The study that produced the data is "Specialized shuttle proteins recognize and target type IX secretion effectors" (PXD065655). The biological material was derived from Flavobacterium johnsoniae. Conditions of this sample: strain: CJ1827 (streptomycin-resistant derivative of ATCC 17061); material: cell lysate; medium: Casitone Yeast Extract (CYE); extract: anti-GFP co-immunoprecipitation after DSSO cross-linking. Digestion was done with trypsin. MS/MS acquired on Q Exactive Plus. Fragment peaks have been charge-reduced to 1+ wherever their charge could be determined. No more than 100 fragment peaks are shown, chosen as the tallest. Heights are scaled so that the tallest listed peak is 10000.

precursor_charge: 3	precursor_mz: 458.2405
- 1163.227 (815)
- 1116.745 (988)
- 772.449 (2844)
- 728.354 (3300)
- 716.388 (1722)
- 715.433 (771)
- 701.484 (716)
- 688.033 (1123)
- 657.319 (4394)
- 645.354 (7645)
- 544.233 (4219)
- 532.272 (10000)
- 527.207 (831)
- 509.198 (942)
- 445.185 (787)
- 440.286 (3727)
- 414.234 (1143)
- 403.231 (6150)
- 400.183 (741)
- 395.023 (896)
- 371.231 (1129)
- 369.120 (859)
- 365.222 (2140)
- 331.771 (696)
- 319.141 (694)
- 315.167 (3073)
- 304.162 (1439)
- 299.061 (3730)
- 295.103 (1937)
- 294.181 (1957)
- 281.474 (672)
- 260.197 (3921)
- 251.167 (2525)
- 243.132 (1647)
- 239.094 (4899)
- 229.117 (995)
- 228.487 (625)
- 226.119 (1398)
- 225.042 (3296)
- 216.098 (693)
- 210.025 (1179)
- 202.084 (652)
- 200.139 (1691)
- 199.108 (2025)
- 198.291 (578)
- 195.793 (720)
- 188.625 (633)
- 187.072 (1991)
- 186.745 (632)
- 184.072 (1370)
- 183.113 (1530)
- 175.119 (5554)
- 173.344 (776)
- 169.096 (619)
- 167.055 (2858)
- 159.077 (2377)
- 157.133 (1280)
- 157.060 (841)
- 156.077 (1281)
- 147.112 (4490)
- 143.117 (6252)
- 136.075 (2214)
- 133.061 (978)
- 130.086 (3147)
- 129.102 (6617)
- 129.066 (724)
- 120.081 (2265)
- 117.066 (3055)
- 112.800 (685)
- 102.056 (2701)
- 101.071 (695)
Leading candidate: DAGKD(cam)IALEVER
Match probability: 0.55
Other possibilities: DAGK(cam)DIALEVER - 0.10
Fragment assignments, taking the likeliest candidate: 102.056 imm(E), 159.077 a2, 175.119 y1, 187.072 b2, 216.098 a3, 304.162 y2, 403.231 y3, 414.234 int. KD(cam)I, 527.207 b5-17, 532.272 y4, 544.233 b5, 645.354 y5, 657.319 b6, 716.388 y6, 728.354 b7